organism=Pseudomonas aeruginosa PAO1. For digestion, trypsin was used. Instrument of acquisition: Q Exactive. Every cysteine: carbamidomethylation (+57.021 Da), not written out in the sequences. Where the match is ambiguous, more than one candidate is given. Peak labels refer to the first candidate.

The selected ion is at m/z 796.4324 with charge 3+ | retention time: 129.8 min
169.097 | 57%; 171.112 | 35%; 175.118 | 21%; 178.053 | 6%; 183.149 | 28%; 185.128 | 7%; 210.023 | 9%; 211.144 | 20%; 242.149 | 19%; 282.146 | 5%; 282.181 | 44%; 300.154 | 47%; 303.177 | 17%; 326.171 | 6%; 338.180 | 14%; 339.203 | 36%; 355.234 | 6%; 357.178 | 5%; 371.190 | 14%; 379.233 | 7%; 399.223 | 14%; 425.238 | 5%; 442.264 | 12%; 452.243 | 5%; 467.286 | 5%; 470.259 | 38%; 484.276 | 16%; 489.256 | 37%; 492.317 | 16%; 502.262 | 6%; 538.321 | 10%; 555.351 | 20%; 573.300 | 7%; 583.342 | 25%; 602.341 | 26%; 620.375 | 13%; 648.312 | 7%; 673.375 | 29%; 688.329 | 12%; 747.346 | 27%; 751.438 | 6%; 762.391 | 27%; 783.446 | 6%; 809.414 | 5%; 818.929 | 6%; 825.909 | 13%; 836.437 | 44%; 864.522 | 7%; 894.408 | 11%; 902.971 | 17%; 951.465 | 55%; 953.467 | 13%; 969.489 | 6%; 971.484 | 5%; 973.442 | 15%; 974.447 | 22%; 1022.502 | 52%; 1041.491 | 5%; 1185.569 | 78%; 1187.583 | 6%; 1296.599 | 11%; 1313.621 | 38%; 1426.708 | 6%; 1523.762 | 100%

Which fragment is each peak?
y1+ +R (175.118), y2+ +Q (303.177), y3+ +W (489.256), y4+ +L (602.341), y5+ +A (673.375), y6+ +Y (836.437), y7+ +D (951.465), y8+ +A (1022.502), y9+ +Y (1185.569), y10+ +Q (1313.621), y11+ +I (1426.708), y12+ +P (1523.762), y12++ (762.391), y13++ +L (818.929), y15++ +PA (902.971), b2+ +GL (171.112), b3+ +E (300.154), b4+ +V (399.223), b5+ +A (470.259), b6+ +L (583.342), b8+ +PA (751.438), b9+ +L (864.522), y10-NH3+ (1296.599), y10-H2O++ (648.312), b3-H2O+ (282.146), a5+ (442.264), a6+ (555.351), int PA (169.097), int LP-CO (183.149), int AL (185.128), int LP (211.144), int IQ (242.149), int ALP (282.181), int PIQ (339.203), int PALP (379.233), int PALPI (492.317), int PIQY (502.262), int PIQYA (573.300), int PALPIQ (620.375), int PIQYAD (688.329)

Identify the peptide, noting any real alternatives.
GLEVALPALPIQYADYALWQR
Confidence: high, 99%
Alternative assignments: none found

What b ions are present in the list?
b2, b3, b4, b5, b6, b8 and b9.

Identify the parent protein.
Pyoverdine synthetase D (pvdD, Q9I182), residues 199 to 219.

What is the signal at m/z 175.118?
At m/z 175.118: y1+, corresponding to the last residue (R), charge 1+.